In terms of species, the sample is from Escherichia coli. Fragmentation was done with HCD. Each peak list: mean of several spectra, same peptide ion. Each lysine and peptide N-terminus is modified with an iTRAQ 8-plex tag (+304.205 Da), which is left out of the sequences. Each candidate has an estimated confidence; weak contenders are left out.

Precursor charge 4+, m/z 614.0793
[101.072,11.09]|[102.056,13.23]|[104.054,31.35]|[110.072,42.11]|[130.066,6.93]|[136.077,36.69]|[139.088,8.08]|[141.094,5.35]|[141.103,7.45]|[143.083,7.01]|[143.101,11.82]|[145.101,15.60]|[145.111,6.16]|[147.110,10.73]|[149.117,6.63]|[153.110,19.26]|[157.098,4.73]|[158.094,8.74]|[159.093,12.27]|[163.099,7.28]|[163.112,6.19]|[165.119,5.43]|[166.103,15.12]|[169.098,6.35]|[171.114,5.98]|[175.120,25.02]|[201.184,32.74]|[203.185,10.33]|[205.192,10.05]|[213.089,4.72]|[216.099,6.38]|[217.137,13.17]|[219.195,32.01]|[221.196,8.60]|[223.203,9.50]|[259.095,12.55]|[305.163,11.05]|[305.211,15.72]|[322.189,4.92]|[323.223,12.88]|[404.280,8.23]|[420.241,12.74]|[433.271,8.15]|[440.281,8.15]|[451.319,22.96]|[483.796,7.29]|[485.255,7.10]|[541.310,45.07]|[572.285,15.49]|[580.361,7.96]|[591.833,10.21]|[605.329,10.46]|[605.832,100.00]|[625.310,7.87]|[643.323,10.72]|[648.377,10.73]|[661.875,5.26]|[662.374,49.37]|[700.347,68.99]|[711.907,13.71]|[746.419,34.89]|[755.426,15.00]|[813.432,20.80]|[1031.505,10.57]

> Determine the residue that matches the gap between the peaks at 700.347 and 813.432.
Between the peaks lies a gap of 113.085, matching leucine or isoleucine (L/I), for which the residue mass is 113.084.

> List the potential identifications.
DKNDEIVSMLGASYFR [99%]

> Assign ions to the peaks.
102.056 -> Imm-E, 104.054 -> Imm-M, 136.077 -> Imm-Y, 158.094 -> y1-NH3, 171.114 -> int LG, 175.120 -> y1, 216.099 -> int GAS, 305.163 -> y2-NH3, 305.211 -> tag ion, 322.189 -> y2, 420.241 -> b1, 483.796 -> b3 2+, 485.255 -> y3, 541.310 -> b4 2+, 572.285 -> y4, 605.832 -> b5 2+, 625.310 -> y5-H2O, 643.323 -> y5, 662.374 -> b6 2+, 700.347 -> y6, 711.907 -> b7 2+, 746.419 -> b8-H2O 2+, 755.426 -> b8 2+, 813.432 -> y7, 1031.505 -> y9

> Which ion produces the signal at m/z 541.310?
The annotation at m/z 541.310 is b4 2+, which stands for the first 4 residues (DKND), charge 2+.

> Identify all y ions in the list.
y1, y2, y3, y4, y5, y6, y7 and y9.

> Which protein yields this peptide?
Glucans biosynthesis protein G (mdoG, P33136), residues 143 to 158.